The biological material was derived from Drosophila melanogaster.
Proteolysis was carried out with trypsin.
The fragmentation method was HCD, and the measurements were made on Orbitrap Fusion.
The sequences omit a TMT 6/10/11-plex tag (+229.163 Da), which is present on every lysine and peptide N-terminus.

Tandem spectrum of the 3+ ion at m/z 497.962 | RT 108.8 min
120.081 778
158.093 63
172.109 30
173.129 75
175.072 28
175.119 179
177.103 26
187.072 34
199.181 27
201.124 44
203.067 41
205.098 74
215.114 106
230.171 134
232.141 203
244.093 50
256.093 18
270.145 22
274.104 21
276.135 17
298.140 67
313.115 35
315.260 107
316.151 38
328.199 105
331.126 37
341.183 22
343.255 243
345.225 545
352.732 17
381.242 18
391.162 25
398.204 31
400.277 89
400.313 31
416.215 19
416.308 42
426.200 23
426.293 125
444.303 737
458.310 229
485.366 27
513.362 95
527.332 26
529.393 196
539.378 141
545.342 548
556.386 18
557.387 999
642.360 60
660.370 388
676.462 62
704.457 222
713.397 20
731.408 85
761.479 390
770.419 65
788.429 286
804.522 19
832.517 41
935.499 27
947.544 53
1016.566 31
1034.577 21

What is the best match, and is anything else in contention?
{"ITLFGADSIIGR": 0.99}

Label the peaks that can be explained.
y1 +R (175.119); y2 +G (232.141); y3 +I (345.225); y4 +I (458.310); y5 +S (545.342); y6 +D (660.370); y7 +A (731.408); y8 +G (788.429); y9 +F (935.499); b1 +I (343.255); b2 +T (444.303); b3 +L (557.387); b4 +F (704.457); b5 +G (761.479); b6 +A (832.517); b7 +D (947.544); b8 +S (1034.577); y1-17 (158.093); y2-17 (215.114); y3-17 (328.199); y5-18 (527.332); y6-18 (642.360); y7-18 (713.397); y8-18 (770.419); b2-18 (426.293); b3-18 (539.378); b8-18 (1016.566); a1 (315.260); a2 (416.308); a3 (529.393); a4 (676.462); a6 (804.522); int SI-28 (173.129); int DS-28 (175.072); int FG-28 (177.103); int AD (187.072); int SI (201.124); int DS (203.067); int FG (205.098); int GAD (244.093); int ADS-18 (256.093); int ADS (274.104); int FGA (276.135); int DSI-18 (298.140); int DSI (316.151); int GADS (331.126); int FGAD (391.162); Imm-F (120.081); tag ion (230.171)

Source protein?
Superoxide dismutase [Cu-Zn] (Sod1, P61851), residues 103 to 114.

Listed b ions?
b1, b2, b3, b4, b5, b6, b7 and b8.